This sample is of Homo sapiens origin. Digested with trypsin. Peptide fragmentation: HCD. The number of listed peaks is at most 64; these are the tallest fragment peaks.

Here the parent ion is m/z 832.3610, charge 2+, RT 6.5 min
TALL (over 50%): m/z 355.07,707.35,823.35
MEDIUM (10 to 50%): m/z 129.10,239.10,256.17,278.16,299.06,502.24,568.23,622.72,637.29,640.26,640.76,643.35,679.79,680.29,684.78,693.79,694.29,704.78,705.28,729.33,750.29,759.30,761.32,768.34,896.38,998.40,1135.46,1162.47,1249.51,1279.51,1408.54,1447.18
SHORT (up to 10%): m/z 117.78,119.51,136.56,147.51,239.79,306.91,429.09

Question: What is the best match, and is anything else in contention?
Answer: AAIESGHDDHESHMK [0.99]

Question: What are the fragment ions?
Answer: {"129.10": "y1-H2O", "256.17": "b3", "278.16": "y2", "502.24": "y4", "568.23": "y9²⁺", "640.26": "y11²⁺", "640.76": "y11²⁺ isotope", "684.78": "b13-H2O²⁺", "693.79": "b13²⁺", "694.29": "b13²⁺ isotope", "704.78": "y12²⁺", "705.28": "y12²⁺ isotope", "750.29": "b14-H2O²⁺", "759.30": "b14²⁺", "761.32": "y13²⁺", "768.34": "y6", "823.35": "precursor-H2O²⁺", "896.38": "b9", "998.40": "y8", "1135.46": "y9", "1162.47": "b11", "1249.51": "b12", "1279.51": "y11", "1408.54": "y12"}

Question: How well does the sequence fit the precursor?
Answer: Calculated m/z: 832.3601; error: +1.1 ppm.

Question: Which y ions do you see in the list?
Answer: y2, y4, y6, y8, y9, y11, y12 and y13.

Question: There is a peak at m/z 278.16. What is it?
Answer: The peak at m/z 278.16 belongs to y2, i.e. the last 2 residues (MK), charge 1+.